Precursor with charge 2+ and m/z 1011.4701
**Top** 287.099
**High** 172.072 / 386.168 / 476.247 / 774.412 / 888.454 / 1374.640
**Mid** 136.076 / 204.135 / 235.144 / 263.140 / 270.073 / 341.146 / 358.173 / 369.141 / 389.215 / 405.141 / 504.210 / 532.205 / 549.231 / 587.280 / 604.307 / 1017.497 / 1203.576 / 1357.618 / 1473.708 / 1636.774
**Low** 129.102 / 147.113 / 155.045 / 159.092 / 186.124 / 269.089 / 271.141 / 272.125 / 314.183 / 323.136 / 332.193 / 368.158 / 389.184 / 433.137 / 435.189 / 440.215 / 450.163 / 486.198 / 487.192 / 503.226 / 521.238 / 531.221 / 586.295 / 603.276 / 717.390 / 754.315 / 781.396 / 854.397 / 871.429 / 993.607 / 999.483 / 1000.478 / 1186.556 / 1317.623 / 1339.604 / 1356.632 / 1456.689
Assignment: NGDVYVGNWENGLQSGQGK
How sure: very high, 99%
Other contenders: none
Modified residues: none; Elemental formula: C86H128N26O31; Monoisotopic mass: 2020.9239 Da; Mass error: +0.9 ppm; Matched intensity: 87%; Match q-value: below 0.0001; Stretches of unproven order: N1-G2
Assignments:
287.099,b3
172.072,b2
1374.640,y13
476.247,y5
386.168,b4
888.454,y9
774.412,y8
604.307,y6
1017.497,y10
1203.576,y11
549.231,b5
587.280,y6-NH3
204.135,y2
1473.708,y14
389.215,y4
235.144,internal VY-CO
369.141,b4-NH3
136.076,imm(Y)
358.173,a4
263.140,internal VY
532.205,b5-NH3
1357.618,y13-NH3
1636.774,y15
270.073,b3-NH3
1317.623,y12
717.390,y7
1000.478,y10-NH3
586.295,y6-H2O
871.429,y9-NH3
155.045,b2-NH3
999.483,y10-H2O
521.238,a5
272.125,internal GDV
269.089,b3-H2O
1356.632,y13-H2O
531.221,b5-H2O
159.092,imm(W)
129.102,y1-H2O
487.192,internal GNWE
435.189,internal GDVY
1456.689,y14-NH3
271.141,internal VGN
368.158,b4-H2O
186.124,y2-H2O
314.183,y3-H2O
1186.556,y11-NH3
147.113,y1
332.193,y3

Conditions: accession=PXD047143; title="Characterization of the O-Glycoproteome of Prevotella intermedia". Taxon: Prevotella intermedia ATCC 25611 = DSM 20706. Conditions of this sample: strain: ATCC 25611. The peptides come from proteins digested with trypsin. Measured on Orbitrap Fusion Lumos.